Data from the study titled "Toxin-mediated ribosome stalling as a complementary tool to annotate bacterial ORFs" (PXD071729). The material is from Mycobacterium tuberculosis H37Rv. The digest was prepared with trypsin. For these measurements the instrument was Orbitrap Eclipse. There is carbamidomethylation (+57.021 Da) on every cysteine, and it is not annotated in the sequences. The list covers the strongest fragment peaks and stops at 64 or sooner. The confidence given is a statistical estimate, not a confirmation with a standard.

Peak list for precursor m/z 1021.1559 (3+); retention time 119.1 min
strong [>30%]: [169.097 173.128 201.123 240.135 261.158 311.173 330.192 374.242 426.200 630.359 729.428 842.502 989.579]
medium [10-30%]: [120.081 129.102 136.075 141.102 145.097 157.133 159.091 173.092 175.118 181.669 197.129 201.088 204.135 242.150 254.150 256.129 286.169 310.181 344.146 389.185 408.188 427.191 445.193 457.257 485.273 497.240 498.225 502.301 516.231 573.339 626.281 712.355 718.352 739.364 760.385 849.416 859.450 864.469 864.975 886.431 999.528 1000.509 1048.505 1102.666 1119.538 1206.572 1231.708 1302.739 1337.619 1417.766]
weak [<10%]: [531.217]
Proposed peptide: TALDDITAM[Oxidation]TGALTGYLMSAAQHSSDIYK, probability 0.90
Modifications: oxidation on M9 | Molecular formula: C131H209N33O47S2 | Precursor error: +1.3 ppm | Taxon: Mycobacterium tuberculosis | Residues whose order the peaks leave open: T1-A2, L3-D5, I6-L13, T14-L17, A21-Q22, S24-I27, Y28-K29
Fragment matches: [(129.102, "y1-H2O"), (136.075, "immonium Y"), (145.097, "a2"), (173.092, "b2"), (310.181, "y2"), (498.225, "b5-H2O"), (516.231, "b5"), (712.355, "y6"), (849.416, "y7"), (886.431, "y16++"), (1048.505, "y9"), (1119.538, "y10"), (1206.572, "y11"), (1337.619, "y12")]